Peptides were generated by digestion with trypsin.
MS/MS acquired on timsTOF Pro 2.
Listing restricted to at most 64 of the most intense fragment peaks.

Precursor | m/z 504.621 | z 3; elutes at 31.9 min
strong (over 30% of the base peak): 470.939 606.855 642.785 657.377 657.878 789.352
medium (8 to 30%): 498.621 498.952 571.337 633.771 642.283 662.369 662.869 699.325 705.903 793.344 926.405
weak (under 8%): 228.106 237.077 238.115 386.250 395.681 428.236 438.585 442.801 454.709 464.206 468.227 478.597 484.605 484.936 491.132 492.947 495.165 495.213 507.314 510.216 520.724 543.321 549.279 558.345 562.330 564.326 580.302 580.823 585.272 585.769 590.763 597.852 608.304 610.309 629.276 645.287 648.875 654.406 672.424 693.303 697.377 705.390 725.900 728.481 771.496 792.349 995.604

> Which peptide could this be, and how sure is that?
TPTAEEIVLINRR
Confidence: very strong

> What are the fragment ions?
657.88 y11^2+ M+1; 657.38 y11^2+; 606.86 y10^2+; 470.94 y12^3+; 571.34 y9^2+; 705.90 y12^2+; 498.95 prec-H2O^3+ M+1; 498.62 prec-H2O^3+; 654.41 y5-NH3; 562.33 y9-H2O^2+; 558.35 y4; 428.24 y3-NH3; 597.85 y10-H2O^2+; 629.28 b6; 438.59 y11^3+; 995.60 y8-NH3